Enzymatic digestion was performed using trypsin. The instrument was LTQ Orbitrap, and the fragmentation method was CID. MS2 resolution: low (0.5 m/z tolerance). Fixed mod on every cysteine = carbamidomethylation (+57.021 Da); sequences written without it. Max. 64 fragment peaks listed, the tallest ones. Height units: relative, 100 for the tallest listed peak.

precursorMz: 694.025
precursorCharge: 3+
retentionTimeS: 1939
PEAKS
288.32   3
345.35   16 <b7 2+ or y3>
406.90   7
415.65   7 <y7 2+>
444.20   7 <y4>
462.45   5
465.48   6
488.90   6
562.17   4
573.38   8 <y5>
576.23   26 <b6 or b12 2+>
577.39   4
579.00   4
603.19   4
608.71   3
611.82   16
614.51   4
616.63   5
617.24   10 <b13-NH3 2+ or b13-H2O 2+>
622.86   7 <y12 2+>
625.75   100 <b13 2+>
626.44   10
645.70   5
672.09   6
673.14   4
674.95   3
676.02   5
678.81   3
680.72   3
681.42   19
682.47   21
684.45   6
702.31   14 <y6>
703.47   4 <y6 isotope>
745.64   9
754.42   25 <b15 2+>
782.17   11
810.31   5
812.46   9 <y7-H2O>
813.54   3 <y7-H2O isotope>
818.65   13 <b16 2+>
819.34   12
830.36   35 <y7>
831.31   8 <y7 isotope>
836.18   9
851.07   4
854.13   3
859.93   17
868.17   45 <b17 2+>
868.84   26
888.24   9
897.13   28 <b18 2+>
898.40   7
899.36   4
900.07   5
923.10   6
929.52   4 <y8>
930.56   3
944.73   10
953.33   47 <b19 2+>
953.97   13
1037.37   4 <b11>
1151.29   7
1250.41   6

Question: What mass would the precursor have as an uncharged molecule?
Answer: Take the m/z, subtract 1.00728, multiply what remains by 3, and you get 2079.053 Da.

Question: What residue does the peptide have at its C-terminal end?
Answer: R (arginine).

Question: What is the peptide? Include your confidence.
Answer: AGHPNVIFSGGNVQEEVGLR [99%]

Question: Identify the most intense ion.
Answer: Peak m/z 625.75 -> b13 2+: the first 13 residues (AGHPNVIFSGGNV), charge 2+.

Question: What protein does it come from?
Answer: Putative aminopeptidase FrvX (C8U37_10167, A0A2T5IQY4), residues 199 to 218.

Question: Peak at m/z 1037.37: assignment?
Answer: m/z 1037.37 is labelled b11, which refers to the first 11 residues (AGHPNVIFSGG), charge 1+.